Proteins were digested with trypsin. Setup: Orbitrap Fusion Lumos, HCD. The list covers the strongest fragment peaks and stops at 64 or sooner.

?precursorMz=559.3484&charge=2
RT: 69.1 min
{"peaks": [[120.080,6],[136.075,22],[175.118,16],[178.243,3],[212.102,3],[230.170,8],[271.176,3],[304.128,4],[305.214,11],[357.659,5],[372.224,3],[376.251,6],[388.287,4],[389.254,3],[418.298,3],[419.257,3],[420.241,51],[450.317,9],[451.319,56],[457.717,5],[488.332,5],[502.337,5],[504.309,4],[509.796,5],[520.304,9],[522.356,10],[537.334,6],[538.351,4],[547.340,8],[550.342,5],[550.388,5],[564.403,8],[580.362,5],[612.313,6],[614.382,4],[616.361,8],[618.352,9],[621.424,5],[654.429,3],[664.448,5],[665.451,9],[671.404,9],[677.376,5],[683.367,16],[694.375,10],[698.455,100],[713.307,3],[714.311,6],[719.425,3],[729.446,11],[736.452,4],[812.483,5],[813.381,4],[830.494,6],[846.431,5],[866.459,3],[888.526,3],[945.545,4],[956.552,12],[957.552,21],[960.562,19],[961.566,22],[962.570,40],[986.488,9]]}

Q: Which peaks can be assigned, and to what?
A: y6 698.455, b1 420.241, y1 175.118, cleaved tag 305.214, b4 729.446, b3 616.361, b5 830.494, y4 502.337, b5-H2O 812.483, precursor-H2O^2 550.342, y2-NH3 271.176, y3 389.254, y3-NH3 372.224

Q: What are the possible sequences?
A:
- [+304.2071]-DPVLTLR | 95%

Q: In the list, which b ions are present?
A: b1, b3, b4 and b5.

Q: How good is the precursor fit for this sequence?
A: Error -0.4 ppm vs. calculated m/z 559.3487.

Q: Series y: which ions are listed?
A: y1, y3, y4 and y6.